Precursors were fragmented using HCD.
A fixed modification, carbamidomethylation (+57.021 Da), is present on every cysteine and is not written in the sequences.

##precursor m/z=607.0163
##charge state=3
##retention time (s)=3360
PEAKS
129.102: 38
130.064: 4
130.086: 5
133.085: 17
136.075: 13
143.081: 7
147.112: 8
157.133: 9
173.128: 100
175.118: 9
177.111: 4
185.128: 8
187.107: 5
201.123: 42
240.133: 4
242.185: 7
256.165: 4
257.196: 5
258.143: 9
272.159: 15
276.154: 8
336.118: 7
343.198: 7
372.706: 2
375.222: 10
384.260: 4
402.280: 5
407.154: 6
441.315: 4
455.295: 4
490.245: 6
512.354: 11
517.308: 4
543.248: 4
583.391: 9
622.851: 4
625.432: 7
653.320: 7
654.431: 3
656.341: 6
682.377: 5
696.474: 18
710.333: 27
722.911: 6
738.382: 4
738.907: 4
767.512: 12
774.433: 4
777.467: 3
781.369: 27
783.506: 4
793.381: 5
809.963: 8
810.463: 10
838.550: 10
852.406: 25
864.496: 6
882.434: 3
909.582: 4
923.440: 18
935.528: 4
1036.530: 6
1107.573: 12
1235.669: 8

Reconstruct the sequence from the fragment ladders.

Precursor neutral mass is 1818.027 Da (m/z 607.0163, charge state 3+).

y ladder (C-terminus first), start = water + proton (19.018):
y1 147.112: +128.094 = K
y2 276.154: +129.042 = E
y3 375.222: +99.068 = V
y4 490.245: +115.023 = D
y5 653.320: +163.075 = Y
y6 710.333: +57.013 = G
y7 781.369: +71.036 = A
y8 852.406: +71.037 = A
y9 923.440: +71.034 = A
y10 1036.530: +113.090 = L/I
y11 1107.573: +71.043 = A
y12 1235.669: +128.096 = K
How far from the last y ion to MH+? 583.37 = an unread stretch

b ions in order from the N-terminus, measured from a proton (1.007):
b2 201.123: +200.116 = possibly L/I + S, or T + V
b3 272.159: +71.036 = A
b4 343.198: +71.039 = A
b(n) 783.506: +440.308 = an unread stretch

Across the two ladders, b 343.198 to the complement of y 1235.669: 241.17 = possibly K + L/I

These singly charged ions give only part of the sequence: [gap 200.116]AA[gap 241.17]KALAAAGYDVEK. Each L may be isoleucine.

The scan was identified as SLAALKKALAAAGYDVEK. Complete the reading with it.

Gap 200.116 -> SL (200.116)
Gap 241.17 -> LK (241.179)
The peptide's calculated mass is 1818.025 Da.

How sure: 99%
Annotation:
y(1)	147.112
y(2)	276.154
y(3)	375.222
y(4)	490.245
y(5)	653.320
y(6)	710.333
y(7)	781.369
y(8)	852.406
y(9)	923.440
y(10)	1036.530
y(11)	1107.573
y(12)	1235.669
y(13)^2	682.377
y(15)^2	774.433
y(16)^2	809.963
b(2)	201.123
b(3)	272.159
b(4)	343.198
b(8)	783.506
b(15)^2	722.911
y(1)-H2O	129.102
y(1)-NH3	130.086
y(2)-H2O	258.143
a(2)	173.128
int(AA)	143.081
int(LA-CO)	157.133
int(LA)	185.128
int(LK)	242.185
int(LAA)	256.165
int(KK)	257.196
int(GYD)	336.118
int(AALK)	384.260
int(AGYD)	407.154
int(ALKK)	441.315
Y immonium	136.075
y(16)^2 isotope	810.463